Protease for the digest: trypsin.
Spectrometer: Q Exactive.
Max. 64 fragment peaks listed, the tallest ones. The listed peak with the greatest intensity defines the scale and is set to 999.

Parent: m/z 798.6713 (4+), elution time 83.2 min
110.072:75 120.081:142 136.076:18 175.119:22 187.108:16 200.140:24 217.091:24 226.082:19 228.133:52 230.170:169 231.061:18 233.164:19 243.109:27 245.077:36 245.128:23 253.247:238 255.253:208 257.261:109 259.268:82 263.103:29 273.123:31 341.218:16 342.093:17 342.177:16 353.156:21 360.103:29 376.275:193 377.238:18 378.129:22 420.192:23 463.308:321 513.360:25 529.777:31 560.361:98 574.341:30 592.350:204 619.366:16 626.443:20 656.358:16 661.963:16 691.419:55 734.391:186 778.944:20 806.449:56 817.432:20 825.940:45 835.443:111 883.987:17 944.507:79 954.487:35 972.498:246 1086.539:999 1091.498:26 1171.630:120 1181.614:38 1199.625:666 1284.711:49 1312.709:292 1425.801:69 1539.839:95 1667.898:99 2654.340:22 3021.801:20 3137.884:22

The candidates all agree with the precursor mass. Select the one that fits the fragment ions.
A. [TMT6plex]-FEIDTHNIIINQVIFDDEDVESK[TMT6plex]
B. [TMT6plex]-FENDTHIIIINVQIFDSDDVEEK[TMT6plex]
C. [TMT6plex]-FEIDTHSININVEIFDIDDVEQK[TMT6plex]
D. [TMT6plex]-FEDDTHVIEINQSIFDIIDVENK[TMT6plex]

[TMT6plex]-FEIDTHNIIINQVIFDDEDVESK[TMT6plex], listed as A.

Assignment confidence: 99%
Peak annotations: 110.07 immonium H; 120.08 immonium F; 200.14 int. NI-CO; 228.13 int. NI; 230.17 intact tag; 231.06 int. DD; 243.11 int. NQ; 245.08 int. DE; 263.10 int. FD; 341.22 int. NII; 342.09 int. DDE-H2O; 342.18 int. NQV; 353.16 int. THN; 360.10 int. DDE; 376.28 y1; 377.24 b1; 378.13 int. FDD; 463.31 y2; 574.34 y3-H2O; 592.35 y3; 619.37 b3; 691.42 y4; 734.39 b4; 806.45 y5; 817.43 b5-H2O; 825.94 b12-NH3++; 835.44 b5; 883.99 b13++; 944.51 a6; 954.49 b6-H2O; 972.50 b6; 1086.54 b7; 1171.63 a8; 1181.61 b8-H2O; 1199.63 b8; 1284.71 a9; 1312.71 b9; 1425.80 b10; 1539.84 b11; 1667.90 b12